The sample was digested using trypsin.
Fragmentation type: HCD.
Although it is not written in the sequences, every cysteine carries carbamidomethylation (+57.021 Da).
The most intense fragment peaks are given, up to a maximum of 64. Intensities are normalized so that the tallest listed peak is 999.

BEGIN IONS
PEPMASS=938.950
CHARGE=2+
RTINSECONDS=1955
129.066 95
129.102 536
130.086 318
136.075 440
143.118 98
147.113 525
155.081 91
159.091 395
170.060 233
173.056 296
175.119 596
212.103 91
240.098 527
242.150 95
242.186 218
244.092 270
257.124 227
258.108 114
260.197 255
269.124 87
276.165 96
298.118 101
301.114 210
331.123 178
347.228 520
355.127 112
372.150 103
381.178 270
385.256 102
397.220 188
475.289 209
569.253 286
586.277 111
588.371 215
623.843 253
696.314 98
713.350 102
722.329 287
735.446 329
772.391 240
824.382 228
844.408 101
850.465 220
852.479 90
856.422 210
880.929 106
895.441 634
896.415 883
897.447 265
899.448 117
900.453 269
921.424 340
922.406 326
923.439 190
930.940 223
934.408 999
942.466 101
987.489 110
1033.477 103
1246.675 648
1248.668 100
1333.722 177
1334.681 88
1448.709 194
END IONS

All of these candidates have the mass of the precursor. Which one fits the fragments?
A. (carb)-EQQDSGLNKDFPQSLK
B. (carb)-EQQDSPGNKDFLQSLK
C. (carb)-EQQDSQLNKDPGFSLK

Answer B: (carb)-EQQDSPGNKDFLQSLK. Match counts for b and y ions: 10 for A, 12 for B and 9 for C.

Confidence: 90%
Fragment annotation: 1246.675 = y11, 129.102 = y1-H2O, 147.113 = y1, 347.228 = y3, 735.446 = y6, 130.086 = y1-NH3, 173.056 = b1, 260.197 = y2, 623.843 = y11++, 850.465 = y7, 242.186 = y2-H2O, 588.371 = y5, 301.114 = b2, 475.289 = y4, 397.220 = int. PGNK, 331.123 = int. QDS, 1333.722 = y12, 372.150 = int. QQD, 844.408 = y15-NH3++, 269.124 = int. PGN